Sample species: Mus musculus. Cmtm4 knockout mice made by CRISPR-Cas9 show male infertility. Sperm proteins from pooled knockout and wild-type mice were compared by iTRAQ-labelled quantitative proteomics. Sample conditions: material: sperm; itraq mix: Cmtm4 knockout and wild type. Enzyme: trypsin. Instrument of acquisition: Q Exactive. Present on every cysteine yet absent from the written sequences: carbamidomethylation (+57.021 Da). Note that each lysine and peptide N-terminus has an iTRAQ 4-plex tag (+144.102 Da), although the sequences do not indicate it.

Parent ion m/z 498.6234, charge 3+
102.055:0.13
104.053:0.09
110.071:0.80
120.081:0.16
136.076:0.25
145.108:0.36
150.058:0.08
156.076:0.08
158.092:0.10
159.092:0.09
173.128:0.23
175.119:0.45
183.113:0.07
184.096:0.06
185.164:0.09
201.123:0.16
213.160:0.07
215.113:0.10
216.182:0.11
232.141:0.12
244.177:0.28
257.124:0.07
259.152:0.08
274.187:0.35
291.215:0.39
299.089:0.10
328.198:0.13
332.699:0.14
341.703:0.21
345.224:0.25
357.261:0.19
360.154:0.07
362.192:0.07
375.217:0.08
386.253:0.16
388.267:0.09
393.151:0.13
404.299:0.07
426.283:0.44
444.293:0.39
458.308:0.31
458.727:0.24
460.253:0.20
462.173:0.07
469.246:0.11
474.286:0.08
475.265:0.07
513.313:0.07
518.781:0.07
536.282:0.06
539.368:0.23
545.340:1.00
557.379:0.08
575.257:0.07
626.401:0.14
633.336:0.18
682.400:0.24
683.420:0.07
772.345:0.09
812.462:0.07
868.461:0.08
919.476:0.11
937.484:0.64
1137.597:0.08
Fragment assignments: 175.119 (y1 +R); 232.141 (y2 +G); 345.224 (y3 +I); 458.308 (y4 +I); 545.340 (y5 +S); 682.400 (y6 +H); 341.703 (y6++); 868.461 (y8 +GE); 937.484 (y9 +S[-18.0106]); 469.246 (y9++); 1137.597 (y11 +SL); 244.177 (b1 +V); 357.261 (b2 +I); 444.293 (b3 +S); 557.379 (b4 +L); 626.401 (b5 +S[-18.0106]); 683.420 (b6 +G); 812.462 (b7 +E); 475.265 (b8++ +H); 518.781 (b9++ +S); 158.092 (y1-NH3); 215.113 (y2-NH3); 328.198 (y3-NH3); 332.699 (y6-H2O++); 919.476 (y9-H2O); 426.283 (b3-H2O); 539.368 (b4-H2O); 216.182 (a1); 173.128 (internal IS-CO); 183.113 (internal LS[-18.0106]); 201.123 (internal IS); 393.151 (internal S[-18.0106]GEH); 102.055 (immonium E); 110.071 (immonium H); 145.108 (intact tag)
Candidate sequences:
#1 VISLS[-18.0106]GEHSIIGR - 0.90
Mods: dehydration on S5; Theoretical neutral mass: 1492.8484 Da; Mass error: +0.0 ppm; Matched intensity: 69%; Bonds covered: 12 of 12; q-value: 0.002; Species: Mus musculus; Neutral mass: 1492.848 Da